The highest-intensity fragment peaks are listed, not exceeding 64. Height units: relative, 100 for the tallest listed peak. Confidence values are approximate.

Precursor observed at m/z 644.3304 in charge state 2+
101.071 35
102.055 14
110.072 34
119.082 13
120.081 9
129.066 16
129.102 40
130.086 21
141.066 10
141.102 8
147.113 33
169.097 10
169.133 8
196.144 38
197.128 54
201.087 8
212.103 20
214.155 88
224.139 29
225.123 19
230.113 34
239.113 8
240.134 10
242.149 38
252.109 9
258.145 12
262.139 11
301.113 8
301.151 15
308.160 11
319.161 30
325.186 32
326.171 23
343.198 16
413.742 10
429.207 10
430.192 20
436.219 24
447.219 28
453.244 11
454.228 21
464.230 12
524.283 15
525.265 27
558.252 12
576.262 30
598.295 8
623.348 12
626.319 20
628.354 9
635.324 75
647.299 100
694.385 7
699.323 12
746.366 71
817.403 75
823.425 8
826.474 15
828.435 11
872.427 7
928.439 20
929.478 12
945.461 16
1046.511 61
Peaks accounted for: 647.299 y6; 214.155 a2; 817.403 y8; 635.324 precursor-H2O(2+); 746.366 y7; 1046.511 y10; 129.102 y1-H2O; 242.149 b2; 101.071 a1; 230.113 int TQ; 147.113 y1; 325.186 b3-H2O; 576.262 y5; 319.161 y3; 224.139 b2-H2O; 447.219 y4; 525.265 b5-NH3; 326.171 b3-NH3; 130.086 y1-NH3; 454.228 b4-NH3; 430.192 y4-NH3; 212.103 int TQ-H2O; 928.439 y9-NH3; 225.123 b2-NH3; 343.198 b3; 945.461 y9; 524.283 b5-H2O; 301.151 y3-H2O; 102.055 imm(E); 464.230 y9-H2O(2+); 623.348 b6-H2O; 558.252 y5-H2O; 262.139 y2; 453.244 b4-H2O; 429.207 y4-H2O; 201.087 int AE; 301.113 int QGD; 823.425 b8-H2O; 694.385 b7-H2O
Proposed sequence: QLTQAVAEQGDK (confidence 99%)
Formula: C53H90N16O21; Error: -0.3 ppm; Backbone bonds with an ion: 10 of 11; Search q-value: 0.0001; Species: Sparus aurata; Observed mass: 1286.646 Da; Residues the ladder does not order: Q1-L2

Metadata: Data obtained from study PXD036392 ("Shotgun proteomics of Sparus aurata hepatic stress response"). This one is from Sparus aurata. Liver proteins extracted in urea/thiourea/CHAPS, cleaned up, SP3 digestion with Trypsin/LysC; 500 ng peptides on nanoLC (50 cm C18 EASY-Spray) coupled to Q Exactive, positive-mode DDA top-10 HCD, label-free. Sample details: material: liver; trial: overcrowding; time: 54 days. Protease: trypsin. Instrument = Q Exactive.